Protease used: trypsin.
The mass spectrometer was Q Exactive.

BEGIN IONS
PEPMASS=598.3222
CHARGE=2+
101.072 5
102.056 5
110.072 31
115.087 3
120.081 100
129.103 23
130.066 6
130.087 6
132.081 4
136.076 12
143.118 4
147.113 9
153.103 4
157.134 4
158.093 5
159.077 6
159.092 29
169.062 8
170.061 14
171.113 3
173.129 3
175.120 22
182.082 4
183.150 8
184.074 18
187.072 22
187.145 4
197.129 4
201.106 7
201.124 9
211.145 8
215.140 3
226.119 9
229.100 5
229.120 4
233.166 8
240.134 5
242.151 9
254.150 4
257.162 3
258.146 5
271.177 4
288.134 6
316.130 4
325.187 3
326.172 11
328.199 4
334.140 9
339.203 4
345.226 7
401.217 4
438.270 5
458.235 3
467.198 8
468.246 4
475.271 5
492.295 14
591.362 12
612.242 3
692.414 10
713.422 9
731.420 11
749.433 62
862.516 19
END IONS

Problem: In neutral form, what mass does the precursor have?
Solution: Using (m/z − 1.00728) × 2, the mass is 1194.630 Da.

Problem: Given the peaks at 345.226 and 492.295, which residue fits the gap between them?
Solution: The gap amounts to 147.069; the matching residue is phenylalanine (F) at residue mass 147.068.

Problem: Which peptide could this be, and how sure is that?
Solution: EGFLGTVFGLR (prob. 90%)

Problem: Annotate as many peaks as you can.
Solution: 102.056 is a1 | 120.081 is imm(F) | 143.118 is internal LG-CO | 158.093 is y1-NH3 | 159.077 is a2 | 169.062 is b2-H2O | 171.113 is internal LG | 173.129 is internal TV-CO | 175.120 is y1 | 187.072 is b2 | 201.124 is internal TV | 240.134 is internal GTV-H2O | 258.146 is internal GTV | 271.177 is y2-NH3 | 316.130 is b3-H2O | 328.199 is y3-NH3 | 334.140 is b3 | 345.226 is y3 | 475.271 is y4-NH3 | 492.295 is y4 | 591.362 is y5 | 692.414 is y6 | 731.420 is y7-H2O | 749.433 is y7 | 862.516 is y8

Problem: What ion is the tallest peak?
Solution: The ion at m/z 120.081 is imm(F), corresponding to the immonium ion of phenylalanine.

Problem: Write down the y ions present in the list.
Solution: y1, y3, y4, y5, y6, y7 and y8.

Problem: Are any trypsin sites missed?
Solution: No missed sites.

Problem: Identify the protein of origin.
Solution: Uncharacterized protein (NCU04049, Q7RZG7), residues 132 to 142.